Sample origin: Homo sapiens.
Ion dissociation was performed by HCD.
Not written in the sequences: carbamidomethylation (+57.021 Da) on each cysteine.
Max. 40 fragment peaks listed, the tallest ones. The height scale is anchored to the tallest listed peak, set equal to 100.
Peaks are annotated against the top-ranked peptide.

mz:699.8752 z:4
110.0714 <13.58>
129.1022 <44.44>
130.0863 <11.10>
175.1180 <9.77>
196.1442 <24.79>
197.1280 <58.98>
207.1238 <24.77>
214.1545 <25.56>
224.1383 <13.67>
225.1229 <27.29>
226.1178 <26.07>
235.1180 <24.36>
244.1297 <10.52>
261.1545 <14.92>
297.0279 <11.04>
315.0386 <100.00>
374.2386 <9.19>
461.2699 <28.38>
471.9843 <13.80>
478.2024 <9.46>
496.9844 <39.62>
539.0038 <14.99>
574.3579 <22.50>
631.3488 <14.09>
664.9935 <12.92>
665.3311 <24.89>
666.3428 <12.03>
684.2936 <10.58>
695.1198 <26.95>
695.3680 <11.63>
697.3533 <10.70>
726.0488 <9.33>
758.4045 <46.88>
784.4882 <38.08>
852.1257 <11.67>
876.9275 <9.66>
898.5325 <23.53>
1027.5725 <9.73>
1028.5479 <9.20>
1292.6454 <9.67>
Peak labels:
immonium H 110.07
y(1)-H2O 129.10
y(1)-NH3 130.09
b(2)-H2O 225.12
y(2)-NH3 244.13
y(2) 261.15
y(3) 374.24
y(4) 461.27
internal PHEN 478.20
y(5) 574.36
y(11)^2 631.35
y(18)^3 695.37
y(7) 784.49
y(21)^3 852.13
y(8) 898.53
y(9) 1027.57
Peptide: IEKWRDTERHLAPHENPIISLNK, probability 90%
Molecular formula: C124H198N38O36; Calculated monoisotopic mass: 2795.4831 Da; Precursor mass error: -4.1 ppm; Matched intensity: 34%; Backbone bonds with an ion: 10 of 22; Protein's organism: Homo sapiens; Precursor neutral mass: 2795.472 Da; Stretches of unproven order: I1-E2, K3-R5, D6-A12, P13-H14, P17-I18, N22-K23